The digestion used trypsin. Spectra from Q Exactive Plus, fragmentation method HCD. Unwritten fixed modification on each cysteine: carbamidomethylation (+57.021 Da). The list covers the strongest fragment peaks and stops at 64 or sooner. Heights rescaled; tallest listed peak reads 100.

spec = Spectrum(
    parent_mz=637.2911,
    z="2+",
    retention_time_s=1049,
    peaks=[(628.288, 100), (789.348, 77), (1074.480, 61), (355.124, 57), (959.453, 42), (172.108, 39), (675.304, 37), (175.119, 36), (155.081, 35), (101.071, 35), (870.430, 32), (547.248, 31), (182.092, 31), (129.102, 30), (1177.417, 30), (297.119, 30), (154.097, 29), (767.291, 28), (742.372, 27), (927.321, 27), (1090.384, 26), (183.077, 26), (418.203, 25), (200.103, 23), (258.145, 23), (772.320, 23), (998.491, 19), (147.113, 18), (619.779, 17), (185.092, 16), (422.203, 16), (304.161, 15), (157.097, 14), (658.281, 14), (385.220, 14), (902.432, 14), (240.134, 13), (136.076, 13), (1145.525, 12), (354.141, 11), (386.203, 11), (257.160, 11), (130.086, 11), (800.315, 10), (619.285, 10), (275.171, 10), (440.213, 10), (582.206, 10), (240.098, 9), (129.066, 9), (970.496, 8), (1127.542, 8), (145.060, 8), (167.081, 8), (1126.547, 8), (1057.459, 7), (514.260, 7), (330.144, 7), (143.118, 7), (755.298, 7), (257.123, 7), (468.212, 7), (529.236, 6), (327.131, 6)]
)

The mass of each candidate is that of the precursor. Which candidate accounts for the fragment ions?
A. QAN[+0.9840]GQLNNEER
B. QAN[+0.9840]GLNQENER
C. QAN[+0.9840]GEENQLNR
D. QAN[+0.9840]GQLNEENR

Select B (QAN[+0.9840]GLNQENER).

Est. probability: 99%
Peak assignments: 175.119 y1, 304.161 y2, 418.203 y3, 547.248 y4, 675.304 y5, 789.348 y6, 902.432 y7, 959.453 y8, 1074.480 y9, 1145.525 y10, 200.103 b2, 529.236 y4-H2O, 658.281 y5-NH3, 772.320 y6-NH3, 1057.459 y9-NH3, 182.092 b2-H2O, 183.077 b2-NH3, 297.119 b3-H2O, 354.141 b4-H2O, 355.124 b4-NH3, 468.212 b5-NH3, 101.071 a1, 172.108 a2, 628.288 p-H2O++